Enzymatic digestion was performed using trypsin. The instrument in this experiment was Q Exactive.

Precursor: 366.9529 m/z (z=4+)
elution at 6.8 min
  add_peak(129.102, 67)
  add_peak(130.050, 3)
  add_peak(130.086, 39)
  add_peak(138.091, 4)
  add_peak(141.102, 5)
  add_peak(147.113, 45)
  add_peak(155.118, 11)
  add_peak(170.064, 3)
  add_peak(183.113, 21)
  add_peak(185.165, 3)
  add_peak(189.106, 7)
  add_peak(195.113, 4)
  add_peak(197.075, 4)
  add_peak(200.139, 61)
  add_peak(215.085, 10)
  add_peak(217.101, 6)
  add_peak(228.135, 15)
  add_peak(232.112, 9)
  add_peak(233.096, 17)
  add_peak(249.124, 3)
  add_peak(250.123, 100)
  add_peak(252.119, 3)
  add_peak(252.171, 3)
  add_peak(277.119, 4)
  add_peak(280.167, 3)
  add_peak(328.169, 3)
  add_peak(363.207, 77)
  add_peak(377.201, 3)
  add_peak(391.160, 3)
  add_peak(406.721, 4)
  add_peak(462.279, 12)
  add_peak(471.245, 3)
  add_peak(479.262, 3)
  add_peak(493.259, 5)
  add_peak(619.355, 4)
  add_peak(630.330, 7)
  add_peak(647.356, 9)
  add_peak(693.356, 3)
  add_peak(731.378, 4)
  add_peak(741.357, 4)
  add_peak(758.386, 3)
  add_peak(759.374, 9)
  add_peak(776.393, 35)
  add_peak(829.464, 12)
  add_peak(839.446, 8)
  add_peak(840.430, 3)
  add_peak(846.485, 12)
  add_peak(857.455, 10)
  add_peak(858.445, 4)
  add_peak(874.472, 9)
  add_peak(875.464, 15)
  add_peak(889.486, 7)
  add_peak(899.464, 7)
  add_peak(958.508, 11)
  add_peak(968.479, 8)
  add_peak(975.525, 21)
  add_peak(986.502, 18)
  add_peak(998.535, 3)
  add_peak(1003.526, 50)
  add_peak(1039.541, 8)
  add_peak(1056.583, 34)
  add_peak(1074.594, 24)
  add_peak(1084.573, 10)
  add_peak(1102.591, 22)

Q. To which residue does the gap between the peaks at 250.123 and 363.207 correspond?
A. The residue matching the gap of 113.084 is leucine or isoleucine (L/I), residue mass 113.084.

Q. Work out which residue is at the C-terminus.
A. Residue: lysine (K).

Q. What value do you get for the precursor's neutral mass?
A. By the relation M = (m/z − 1.00728) × 4, M is 1463.782 Da.

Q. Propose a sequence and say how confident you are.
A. NLKKENFEVLCK (prob. 99%)

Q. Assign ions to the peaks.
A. 147.113 = y(1) | 250.123 = y(2) | 363.207 = y(3) | 462.279 = y(4) | 228.135 = b(2) | 874.472 = b(7) | 1003.526 = b(8) | 1102.591 = b(9) | 129.102 = y(1)-H2O | 130.086 = y(1)-NH3 | 232.112 = y(2)-H2O | 233.096 = y(2)-NH3 | 857.455 = b(7)-NH3 | 986.502 = b(8)-NH3 | 493.259 = b(8)-H2O^2 | 1084.573 = b(9)-H2O | 200.139 = a(2) | 846.485 = a(7) | 975.525 = a(8) | 1074.594 = a(9) | 189.106 = internal-LC-CO | 217.101 = internal-LC | 249.124 = internal-FE-CO | 277.119 = internal-FE | 391.160 = internal-ENF

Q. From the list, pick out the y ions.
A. y1, y2, y3 and y4.